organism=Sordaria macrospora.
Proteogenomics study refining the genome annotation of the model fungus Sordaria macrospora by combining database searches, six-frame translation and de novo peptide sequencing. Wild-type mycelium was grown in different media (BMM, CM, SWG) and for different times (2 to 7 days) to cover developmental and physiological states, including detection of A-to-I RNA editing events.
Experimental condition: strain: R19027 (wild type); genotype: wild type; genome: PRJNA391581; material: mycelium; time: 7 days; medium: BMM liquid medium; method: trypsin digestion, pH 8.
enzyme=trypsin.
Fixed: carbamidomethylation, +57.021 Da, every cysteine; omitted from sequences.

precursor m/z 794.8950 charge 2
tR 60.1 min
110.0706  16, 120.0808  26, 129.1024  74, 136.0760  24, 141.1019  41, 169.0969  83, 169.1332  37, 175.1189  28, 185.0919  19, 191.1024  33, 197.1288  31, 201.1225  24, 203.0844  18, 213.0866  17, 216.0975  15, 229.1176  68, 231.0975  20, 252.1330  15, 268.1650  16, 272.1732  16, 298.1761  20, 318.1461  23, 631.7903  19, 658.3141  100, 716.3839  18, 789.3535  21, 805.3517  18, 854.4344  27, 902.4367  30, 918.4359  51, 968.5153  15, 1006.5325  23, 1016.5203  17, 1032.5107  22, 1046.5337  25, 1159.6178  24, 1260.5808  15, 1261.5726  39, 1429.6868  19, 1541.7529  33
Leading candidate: AMLNQILM[Oxidation]PEAADR, probability 90%
Modified residues: oxidation on M8
Calculated mass: 1587.7749 Da
Backbone bonds with an ion: 5 of 13
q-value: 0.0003
Protein's organism: Sordaria macrospora
Measured neutral mass: 1587.775 Da
Annotation: 175.1189 (y1 +R), 658.3141 (y6), 805.3517 (y7 +M[Oxidation]), 918.4359 (y8 +L), 203.0844 (b2 +AM), 854.4344 (y8-CH4SO)